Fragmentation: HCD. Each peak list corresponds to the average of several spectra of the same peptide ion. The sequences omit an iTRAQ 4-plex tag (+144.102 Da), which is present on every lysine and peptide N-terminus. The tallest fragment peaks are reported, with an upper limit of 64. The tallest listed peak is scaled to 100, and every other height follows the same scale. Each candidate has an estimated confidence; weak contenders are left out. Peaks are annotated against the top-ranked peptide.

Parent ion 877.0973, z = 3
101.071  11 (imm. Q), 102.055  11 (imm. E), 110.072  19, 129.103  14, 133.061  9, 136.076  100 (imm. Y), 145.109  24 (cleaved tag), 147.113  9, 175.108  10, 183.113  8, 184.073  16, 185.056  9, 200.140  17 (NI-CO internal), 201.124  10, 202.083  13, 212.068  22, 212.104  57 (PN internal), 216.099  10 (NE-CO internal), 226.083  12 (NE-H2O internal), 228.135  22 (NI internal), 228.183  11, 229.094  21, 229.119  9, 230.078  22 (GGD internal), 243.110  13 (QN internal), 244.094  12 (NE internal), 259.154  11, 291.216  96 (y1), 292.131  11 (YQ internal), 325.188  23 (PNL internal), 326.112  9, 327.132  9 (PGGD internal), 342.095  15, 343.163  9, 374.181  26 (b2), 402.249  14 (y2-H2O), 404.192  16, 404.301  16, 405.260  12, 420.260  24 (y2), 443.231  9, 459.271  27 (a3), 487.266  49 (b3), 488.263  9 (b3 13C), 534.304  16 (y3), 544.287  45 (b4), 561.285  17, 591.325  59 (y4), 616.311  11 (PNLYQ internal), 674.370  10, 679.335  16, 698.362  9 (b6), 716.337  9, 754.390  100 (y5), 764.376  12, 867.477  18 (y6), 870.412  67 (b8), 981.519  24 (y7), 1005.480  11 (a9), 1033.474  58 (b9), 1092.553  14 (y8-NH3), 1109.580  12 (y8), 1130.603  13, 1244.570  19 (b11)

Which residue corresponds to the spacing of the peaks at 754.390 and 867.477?
gap=113.087; residue=leucine or isoleucine (L/I); residue mass=113.084

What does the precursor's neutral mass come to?
The value is 2628.270 Da, the product of (m/z − 1.00728) and 3.

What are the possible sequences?
* DNIGPGGDYPNLYQNIYGNEK [almost certain]

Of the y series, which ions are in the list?
y1, y2, y3, y4, y5, y6, y7 and y8.

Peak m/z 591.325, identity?
Identity of m/z 591.325: y4 - the last 4 residues (GNEK), charge 1+.

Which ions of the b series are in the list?
b2, b3, b4, b6, b8, b9 and b11.